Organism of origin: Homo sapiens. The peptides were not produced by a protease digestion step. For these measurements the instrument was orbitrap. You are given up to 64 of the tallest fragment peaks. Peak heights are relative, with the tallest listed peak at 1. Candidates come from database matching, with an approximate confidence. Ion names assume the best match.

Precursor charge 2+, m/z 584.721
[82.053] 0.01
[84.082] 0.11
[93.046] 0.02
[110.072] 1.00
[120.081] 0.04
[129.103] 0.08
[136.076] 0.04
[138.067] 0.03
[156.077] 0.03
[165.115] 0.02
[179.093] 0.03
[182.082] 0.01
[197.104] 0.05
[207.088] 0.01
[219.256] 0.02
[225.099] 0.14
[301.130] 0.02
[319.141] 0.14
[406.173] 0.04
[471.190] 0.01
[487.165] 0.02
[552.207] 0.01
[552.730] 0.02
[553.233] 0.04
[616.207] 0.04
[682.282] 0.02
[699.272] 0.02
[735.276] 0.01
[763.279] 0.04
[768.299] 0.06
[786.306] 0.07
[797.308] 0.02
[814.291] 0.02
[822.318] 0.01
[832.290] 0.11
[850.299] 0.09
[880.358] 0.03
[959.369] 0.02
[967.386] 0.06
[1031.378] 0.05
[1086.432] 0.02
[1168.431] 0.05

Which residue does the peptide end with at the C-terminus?
Y, tyrosine.

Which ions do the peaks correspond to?
imm H (110.07), imm F (120.08), imm Y (136.08), y1 (182.08), a2 (197.10), b2-H2O (207.09), b2 (225.10), y2-H2O (301.13), y2 (319.14), y3 (406.17), b4 (487.17), b5-CH4SO (552.21), y4 (553.23), b5 (616.21), y5 (682.28), b6-CH4SO (699.27), a6 (735.28), b6 (763.28), b7-CH4SO (786.31), y6 (797.31), b7-H2O (832.29), b7 (850.30), y8-CH4SO (967.39), y8 (1031.38)

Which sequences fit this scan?
HSM(+15.99)DEFSHY - almost certain, 99%

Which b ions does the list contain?
b2, b4, b5, b6 and b7.

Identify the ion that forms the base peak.
mz=110.072; ion=imm H; description=the immonium ion of histidine

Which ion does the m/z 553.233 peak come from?
m/z 553.233 is identified as y4, representing the last 4 residues (FSHY), charge 1+.